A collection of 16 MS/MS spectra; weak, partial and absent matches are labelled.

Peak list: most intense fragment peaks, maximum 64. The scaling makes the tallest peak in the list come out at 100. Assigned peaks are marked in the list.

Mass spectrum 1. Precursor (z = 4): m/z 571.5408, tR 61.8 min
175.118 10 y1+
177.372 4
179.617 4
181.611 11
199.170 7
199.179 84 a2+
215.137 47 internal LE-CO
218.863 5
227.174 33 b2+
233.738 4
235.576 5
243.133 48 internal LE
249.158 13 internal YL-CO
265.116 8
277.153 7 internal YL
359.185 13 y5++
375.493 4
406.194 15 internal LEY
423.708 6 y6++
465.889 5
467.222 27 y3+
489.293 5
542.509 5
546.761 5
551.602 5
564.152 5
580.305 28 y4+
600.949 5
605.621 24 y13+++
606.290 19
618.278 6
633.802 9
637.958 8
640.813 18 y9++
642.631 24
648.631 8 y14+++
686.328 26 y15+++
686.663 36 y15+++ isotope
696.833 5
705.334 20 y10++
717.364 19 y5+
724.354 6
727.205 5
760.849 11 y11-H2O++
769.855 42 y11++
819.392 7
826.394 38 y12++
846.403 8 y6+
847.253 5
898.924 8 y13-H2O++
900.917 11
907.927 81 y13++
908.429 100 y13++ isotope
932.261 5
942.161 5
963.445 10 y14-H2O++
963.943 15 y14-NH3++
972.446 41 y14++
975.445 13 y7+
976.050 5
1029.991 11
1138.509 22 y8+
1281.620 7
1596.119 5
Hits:
- LLLEYLEEK[+14.0157]YEEHLYER (75%)
- LLLEYLEE[+14.0157]KYEEHLYER (15%)
The doubt is over which residue is modified.

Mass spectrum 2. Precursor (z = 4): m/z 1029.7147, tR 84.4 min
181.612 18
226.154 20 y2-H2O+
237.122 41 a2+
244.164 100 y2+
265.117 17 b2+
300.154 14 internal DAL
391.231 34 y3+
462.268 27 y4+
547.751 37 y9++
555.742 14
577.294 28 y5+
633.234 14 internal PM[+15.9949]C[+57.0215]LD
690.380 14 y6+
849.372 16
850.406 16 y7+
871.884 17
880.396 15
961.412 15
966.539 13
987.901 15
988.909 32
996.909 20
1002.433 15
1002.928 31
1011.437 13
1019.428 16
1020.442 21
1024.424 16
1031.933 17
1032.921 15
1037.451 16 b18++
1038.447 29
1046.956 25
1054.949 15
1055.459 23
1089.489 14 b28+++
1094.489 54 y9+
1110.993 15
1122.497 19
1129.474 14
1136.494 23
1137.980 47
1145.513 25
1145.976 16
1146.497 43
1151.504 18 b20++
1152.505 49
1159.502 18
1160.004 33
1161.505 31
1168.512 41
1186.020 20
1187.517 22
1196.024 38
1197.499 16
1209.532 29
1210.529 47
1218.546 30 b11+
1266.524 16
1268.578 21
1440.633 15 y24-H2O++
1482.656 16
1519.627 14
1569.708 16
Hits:
- TYLN[-17.0265]GDHVTHPDFMLYDALDVVLYMDPM[+15.9949]C[+57.0215]LDAFPK (30%)

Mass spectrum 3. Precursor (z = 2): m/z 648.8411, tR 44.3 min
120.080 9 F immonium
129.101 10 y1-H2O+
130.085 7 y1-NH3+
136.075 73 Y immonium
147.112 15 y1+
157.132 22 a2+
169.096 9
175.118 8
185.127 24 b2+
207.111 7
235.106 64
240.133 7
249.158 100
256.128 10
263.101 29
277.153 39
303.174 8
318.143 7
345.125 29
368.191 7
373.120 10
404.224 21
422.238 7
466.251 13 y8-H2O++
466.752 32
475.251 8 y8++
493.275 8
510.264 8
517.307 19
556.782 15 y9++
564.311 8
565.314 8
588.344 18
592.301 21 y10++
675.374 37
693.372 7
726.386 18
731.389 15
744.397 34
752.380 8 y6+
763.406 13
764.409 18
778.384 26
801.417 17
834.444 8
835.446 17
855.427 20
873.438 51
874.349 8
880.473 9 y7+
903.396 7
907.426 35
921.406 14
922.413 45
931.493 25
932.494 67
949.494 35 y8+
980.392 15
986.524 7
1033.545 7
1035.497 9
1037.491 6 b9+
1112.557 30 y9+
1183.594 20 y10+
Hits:
- IAYS[-18.0106]KDFETLK (90%)

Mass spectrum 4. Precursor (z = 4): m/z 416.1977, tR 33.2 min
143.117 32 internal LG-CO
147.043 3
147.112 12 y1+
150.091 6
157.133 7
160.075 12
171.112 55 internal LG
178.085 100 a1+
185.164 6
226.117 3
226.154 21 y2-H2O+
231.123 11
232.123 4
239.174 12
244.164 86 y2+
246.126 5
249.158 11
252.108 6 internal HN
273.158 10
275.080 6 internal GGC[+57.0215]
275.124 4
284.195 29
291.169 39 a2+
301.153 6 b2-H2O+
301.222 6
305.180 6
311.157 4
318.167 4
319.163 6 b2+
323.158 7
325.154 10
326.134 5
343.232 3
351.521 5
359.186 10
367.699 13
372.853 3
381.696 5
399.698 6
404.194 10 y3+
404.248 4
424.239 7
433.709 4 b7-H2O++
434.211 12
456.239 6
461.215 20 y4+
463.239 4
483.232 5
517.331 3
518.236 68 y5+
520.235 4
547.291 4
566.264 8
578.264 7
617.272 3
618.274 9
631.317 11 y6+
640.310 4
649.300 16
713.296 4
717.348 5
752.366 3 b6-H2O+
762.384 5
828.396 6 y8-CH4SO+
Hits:
- [+42.0106]-YIADKHNM[+15.9949]LGGC[+57.0215]PK (85%)

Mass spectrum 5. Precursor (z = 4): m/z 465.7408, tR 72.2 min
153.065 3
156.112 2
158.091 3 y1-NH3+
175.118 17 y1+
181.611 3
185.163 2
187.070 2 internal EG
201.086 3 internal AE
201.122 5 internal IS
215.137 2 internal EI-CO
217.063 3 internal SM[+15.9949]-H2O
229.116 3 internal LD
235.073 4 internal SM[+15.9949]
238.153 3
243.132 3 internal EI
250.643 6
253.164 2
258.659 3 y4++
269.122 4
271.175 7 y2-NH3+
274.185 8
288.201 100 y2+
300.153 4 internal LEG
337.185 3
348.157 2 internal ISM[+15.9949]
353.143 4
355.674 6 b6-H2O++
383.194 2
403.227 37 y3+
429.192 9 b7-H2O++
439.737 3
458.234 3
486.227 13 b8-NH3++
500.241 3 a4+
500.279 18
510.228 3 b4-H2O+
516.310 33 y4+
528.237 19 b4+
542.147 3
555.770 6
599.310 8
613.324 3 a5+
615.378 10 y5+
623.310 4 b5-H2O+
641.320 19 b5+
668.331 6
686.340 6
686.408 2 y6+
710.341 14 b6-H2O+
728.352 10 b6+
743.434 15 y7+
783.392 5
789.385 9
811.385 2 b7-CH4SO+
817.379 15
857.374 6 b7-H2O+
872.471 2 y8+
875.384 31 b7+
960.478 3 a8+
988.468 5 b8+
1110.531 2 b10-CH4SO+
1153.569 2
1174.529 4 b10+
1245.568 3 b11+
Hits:
- [+42.0106]-ERAEISM[+15.9949]LEGAVLDIR (75%)

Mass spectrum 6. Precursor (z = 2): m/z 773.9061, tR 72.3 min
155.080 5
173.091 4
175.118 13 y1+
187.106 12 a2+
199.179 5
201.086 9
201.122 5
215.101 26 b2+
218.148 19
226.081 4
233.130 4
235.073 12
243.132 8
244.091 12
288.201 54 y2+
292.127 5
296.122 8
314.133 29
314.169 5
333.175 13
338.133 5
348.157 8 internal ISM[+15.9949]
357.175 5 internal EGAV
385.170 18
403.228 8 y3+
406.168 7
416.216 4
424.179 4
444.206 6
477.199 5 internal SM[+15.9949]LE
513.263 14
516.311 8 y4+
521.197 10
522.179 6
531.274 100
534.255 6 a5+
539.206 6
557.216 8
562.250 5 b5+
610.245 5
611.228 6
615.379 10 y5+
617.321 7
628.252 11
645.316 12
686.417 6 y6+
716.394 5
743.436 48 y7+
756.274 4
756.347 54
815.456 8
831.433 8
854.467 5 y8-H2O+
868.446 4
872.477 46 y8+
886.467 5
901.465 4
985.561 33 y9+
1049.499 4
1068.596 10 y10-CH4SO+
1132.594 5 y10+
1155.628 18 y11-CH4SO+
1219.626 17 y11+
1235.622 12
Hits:
- AE[+14.0157]ISM[+15.9949]LEGAVLDIR (85%)

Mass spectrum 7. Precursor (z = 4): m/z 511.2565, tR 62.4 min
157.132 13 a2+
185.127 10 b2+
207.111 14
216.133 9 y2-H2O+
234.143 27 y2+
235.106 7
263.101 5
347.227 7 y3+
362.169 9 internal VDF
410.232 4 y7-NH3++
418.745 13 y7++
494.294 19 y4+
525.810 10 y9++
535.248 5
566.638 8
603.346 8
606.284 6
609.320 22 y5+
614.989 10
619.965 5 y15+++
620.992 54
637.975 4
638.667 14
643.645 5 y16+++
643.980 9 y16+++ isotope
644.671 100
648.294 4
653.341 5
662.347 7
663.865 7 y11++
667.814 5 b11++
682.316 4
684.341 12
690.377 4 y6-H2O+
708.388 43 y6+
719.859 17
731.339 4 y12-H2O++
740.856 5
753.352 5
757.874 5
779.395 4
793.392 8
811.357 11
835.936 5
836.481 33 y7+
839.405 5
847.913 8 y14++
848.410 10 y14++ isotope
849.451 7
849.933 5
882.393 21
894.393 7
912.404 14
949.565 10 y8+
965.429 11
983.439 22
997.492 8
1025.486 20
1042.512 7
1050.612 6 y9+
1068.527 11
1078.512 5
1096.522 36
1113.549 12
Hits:
- IAYSKDFETLKVDFLSK with a calcium ion in place of two protons (+37.947 Da) (unlocalised) (90%)

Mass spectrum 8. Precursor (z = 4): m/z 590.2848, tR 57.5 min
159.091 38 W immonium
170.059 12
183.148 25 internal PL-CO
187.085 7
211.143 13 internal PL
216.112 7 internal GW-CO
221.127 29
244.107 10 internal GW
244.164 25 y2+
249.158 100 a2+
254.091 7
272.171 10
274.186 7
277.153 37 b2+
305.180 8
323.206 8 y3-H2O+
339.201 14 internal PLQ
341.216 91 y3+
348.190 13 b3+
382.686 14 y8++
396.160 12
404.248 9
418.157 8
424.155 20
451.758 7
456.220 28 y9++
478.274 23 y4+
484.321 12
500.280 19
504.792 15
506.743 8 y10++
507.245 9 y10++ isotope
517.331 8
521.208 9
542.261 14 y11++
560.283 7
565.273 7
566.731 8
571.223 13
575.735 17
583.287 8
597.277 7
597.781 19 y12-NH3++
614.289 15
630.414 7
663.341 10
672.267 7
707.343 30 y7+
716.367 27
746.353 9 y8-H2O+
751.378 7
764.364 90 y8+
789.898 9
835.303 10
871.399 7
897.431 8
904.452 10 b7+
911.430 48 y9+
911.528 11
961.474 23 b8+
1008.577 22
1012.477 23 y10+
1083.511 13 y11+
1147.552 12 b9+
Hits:
- YIAW[+31.9898]PLQGWQATFGGGDHPPK (75%)
- YIAWPLQGW[+31.9898]QATFGGGDHPPK (5%)
The doubt is over which residue is modified.

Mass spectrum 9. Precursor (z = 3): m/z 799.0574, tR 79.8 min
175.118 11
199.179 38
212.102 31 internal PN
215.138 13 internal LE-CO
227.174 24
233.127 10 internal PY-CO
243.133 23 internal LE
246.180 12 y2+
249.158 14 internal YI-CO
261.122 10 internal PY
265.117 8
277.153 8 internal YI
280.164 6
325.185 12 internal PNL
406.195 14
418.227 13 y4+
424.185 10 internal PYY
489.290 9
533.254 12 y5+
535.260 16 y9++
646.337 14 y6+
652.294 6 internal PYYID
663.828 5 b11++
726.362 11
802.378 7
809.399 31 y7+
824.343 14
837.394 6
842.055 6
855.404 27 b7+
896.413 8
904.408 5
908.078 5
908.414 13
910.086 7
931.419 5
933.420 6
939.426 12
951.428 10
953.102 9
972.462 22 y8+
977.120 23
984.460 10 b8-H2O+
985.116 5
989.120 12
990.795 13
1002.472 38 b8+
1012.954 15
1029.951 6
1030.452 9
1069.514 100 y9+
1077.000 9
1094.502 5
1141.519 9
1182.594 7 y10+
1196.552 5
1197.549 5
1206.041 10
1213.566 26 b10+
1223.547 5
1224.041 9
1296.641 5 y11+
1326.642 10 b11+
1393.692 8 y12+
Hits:
- KFELGLEFPNLPYYIDGDVK, carrying a potassium ion in place of a proton (+37.956 Da) at an undetermined site (90%)

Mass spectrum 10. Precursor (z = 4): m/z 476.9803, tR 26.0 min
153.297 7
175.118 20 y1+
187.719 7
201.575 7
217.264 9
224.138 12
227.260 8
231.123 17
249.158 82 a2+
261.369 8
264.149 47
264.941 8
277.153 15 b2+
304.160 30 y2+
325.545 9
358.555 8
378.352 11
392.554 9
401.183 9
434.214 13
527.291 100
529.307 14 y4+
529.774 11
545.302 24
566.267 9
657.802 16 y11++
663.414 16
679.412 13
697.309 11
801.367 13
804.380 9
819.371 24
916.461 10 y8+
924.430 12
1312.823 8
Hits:
- YIADKHNM[+15.9949]LGGC[+57.0215]PKER (30%)
- YIADKHNMLGGC[+57.0215]P[+15.9949]KER (10%)
The doubt is over which residue is modified.

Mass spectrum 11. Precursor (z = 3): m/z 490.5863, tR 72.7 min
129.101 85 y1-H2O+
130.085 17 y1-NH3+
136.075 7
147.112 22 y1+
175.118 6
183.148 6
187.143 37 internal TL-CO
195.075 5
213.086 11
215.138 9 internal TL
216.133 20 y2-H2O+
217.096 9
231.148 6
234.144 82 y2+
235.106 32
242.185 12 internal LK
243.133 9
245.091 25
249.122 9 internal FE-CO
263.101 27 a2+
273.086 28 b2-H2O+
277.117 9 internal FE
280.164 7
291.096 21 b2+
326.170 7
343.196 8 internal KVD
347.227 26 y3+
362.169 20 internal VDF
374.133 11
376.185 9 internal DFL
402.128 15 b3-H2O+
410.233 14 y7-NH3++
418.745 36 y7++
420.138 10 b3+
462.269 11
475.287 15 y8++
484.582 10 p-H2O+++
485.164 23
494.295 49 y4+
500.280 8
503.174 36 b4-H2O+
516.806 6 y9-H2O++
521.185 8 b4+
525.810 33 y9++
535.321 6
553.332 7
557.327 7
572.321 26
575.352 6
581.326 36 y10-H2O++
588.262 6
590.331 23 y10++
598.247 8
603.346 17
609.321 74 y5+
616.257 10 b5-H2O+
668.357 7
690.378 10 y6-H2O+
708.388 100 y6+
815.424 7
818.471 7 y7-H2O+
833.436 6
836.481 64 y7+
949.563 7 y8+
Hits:
- [+27.9949]-DFETLKVDFLSK (85%)

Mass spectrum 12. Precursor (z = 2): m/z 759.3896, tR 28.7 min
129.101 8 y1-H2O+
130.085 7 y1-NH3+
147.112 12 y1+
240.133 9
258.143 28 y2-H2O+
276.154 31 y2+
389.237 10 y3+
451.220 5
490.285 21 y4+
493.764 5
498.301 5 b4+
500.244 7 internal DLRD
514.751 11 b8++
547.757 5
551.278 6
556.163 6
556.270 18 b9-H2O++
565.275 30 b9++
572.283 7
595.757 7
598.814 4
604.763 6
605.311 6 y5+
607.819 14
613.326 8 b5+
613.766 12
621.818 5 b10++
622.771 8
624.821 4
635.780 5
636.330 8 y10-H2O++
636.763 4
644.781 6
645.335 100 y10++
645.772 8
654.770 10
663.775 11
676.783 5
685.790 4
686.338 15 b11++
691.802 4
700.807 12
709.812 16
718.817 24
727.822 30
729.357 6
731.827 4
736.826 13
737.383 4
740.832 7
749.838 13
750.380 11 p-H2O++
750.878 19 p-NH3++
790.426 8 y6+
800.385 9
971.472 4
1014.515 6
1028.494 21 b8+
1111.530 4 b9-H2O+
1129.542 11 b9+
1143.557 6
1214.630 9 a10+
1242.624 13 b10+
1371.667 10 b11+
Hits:
- LDLRDDK[+57.0215]DTIEK (75%)

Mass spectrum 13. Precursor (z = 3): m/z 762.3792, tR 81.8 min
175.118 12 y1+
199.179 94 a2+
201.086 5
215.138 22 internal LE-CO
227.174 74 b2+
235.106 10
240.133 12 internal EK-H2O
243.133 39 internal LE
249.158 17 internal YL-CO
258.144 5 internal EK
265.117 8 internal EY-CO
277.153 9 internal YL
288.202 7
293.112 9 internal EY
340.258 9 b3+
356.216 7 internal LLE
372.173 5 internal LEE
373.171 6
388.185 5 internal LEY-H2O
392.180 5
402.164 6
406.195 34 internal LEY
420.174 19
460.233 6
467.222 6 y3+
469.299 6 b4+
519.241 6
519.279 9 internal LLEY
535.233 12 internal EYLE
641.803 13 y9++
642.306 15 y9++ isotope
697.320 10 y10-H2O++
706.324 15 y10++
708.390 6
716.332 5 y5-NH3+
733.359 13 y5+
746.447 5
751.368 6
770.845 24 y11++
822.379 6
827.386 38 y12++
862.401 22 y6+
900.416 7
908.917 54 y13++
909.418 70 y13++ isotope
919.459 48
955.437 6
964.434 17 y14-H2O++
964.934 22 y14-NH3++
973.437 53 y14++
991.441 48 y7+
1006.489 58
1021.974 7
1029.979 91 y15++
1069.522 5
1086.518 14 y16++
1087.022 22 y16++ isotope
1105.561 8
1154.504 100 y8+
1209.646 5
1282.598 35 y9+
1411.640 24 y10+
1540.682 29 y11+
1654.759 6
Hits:
- LLLEYLEEKYEEH[+15.9949]LYER (75%)

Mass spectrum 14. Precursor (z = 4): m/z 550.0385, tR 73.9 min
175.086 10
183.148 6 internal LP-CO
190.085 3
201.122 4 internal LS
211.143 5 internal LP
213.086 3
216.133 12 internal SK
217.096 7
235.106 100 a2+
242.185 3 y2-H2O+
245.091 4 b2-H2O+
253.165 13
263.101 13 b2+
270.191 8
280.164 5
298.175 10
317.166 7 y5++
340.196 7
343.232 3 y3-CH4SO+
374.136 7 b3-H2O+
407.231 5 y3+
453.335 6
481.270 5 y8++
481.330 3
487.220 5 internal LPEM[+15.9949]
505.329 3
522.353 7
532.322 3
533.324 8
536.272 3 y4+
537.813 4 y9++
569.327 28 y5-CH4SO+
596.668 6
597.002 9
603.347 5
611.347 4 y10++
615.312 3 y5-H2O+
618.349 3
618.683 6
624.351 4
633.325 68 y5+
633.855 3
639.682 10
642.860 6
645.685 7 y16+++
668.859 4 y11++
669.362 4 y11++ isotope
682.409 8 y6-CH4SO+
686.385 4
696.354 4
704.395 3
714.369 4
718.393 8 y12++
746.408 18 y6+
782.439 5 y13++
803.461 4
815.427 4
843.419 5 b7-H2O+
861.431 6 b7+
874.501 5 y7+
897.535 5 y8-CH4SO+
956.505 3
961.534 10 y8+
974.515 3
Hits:
- DFET[+27.9949]LKVDFLSKLPEM[+15.9949]LK (80%)
- DFETLK[+27.9949]VDFLSKLPEM[+15.9949]LK (10%)
The doubt is over which residue is modified.

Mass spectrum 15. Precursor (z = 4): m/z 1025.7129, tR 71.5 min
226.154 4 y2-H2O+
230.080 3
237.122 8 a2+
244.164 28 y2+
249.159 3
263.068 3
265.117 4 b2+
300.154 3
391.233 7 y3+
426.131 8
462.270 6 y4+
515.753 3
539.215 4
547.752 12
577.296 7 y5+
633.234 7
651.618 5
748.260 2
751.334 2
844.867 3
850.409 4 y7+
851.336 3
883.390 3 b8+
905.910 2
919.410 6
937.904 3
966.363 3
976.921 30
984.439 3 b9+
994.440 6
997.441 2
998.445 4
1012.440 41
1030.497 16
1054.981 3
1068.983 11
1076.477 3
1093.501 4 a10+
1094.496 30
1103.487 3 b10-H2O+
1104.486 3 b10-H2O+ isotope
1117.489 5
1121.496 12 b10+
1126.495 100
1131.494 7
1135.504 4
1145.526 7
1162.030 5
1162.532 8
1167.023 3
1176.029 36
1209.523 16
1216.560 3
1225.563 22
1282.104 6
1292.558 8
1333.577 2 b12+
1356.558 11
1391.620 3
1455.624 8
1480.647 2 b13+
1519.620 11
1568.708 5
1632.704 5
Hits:
- TYLN[-17.0265]GDHVTHPDFMLYDALDVVLYMDPMC[+57.0215]LDAFPK (35%)

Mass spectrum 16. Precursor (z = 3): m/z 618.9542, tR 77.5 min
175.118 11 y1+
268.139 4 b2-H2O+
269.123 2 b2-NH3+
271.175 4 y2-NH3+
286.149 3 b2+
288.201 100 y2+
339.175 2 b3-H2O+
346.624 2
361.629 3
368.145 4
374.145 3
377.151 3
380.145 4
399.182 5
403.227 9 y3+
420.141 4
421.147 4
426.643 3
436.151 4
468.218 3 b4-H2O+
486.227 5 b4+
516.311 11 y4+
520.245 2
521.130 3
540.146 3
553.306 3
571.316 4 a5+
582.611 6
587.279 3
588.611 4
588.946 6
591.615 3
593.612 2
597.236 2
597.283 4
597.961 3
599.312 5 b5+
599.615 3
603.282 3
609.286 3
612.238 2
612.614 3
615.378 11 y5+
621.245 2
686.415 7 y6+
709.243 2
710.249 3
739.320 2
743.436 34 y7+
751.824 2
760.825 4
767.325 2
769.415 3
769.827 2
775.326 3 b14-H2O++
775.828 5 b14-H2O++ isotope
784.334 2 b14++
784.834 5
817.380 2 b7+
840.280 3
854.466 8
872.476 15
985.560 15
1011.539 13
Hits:
- ERAEISMLEGAVLDIR and an iron(III) ion in place of three protons (+52.911 Da), position not fixed by the fragments (90%)

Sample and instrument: The sample was sourced from Mus musculus. The study asks how the Rac-GEF Tiam1 controls neutrophil adhesion, migration and effector responses. Proteins binding nucleotide-free GST-Rac1-G15A were pulled down from fMLP-stimulated wild type and Tiam1 knockout mouse neutrophils and identified by mass spectrometry. GST-Rac1-G15A pull-down on glutathione beads from fMLP-treated neutrophils; short SDS-PAGE, in-gel trypsin digestion, high-pH reversed-phase fractionation into four fractions (Oasis HLB tips); nanoLC-MS/MS on Orbitrap with FAIMS-Pro. The proteins were cleaved with trypsin. The measurements used Orbitrap Fusion Lumos as the mass spectrometer and HCD for fragmentation.